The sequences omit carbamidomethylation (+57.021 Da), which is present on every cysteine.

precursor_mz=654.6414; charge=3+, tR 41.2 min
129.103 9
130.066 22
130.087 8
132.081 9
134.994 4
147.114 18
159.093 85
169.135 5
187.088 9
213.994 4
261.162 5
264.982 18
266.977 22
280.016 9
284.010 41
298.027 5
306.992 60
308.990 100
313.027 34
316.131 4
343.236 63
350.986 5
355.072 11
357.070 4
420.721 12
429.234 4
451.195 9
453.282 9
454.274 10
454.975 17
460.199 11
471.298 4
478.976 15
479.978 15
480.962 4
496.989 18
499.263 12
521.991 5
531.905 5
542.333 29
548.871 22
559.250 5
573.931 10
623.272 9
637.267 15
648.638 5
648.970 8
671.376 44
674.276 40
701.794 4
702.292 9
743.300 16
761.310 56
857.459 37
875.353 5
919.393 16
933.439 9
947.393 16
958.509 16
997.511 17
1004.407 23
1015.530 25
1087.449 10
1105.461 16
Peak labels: y1-H2O at 129.103 | y1-NH3 at 130.087 | y1 at 147.114 | imm. W at 159.093 | int. WE at 316.131 | y3 at 343.236 | y7-NH3²⁺ at 420.721 | y7²⁺ at 429.234 | y4-H2O at 453.282 | y4-NH3 at 454.274 | y4 at 471.298 | y9-H2O²⁺ at 499.263 | y5 at 542.333 | b5 at 559.250 | b11-H2O²⁺ at 637.267 | prec-H2O³⁺ at 648.638 | prec-NH3³⁺ at 648.970 | y6 at 671.376 | b6 at 674.276 | b12-H2O²⁺ at 701.794 | b12-NH3²⁺ at 702.292 | b7-H2O at 743.300 | b7 at 761.310 | y7 at 857.459 | a8 at 919.393 | b8 at 947.393 | y8 at 958.509 | y9-H2O at 997.511 | b9 at 1004.407 | y9 at 1015.530 | b10-H2O at 1087.449 | b10 at 1105.461
Ranking: {"ARDSEDSWGTWEAQPVK": "secure, 99%"}
Mods: none | Formula: C85H124N24O30 | Precursor mass error: +5.5 ppm | Explained intensity: 55% | Backbone bonds with an ion: 11 of 16 | Protein: Mitogen-activated protein kinase kinase kinase 4 (MAP3K4, Q9Y6R4) | Protein's organism: Homo sapiens | Precursor neutral mass: 1960.902 Da | Stretches of unproven order: A1-E5, P15-V16

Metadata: The sample analysed here came from Homo sapiens. The peptides come from proteins digested with trypsin. Fragmentation technique: HCD.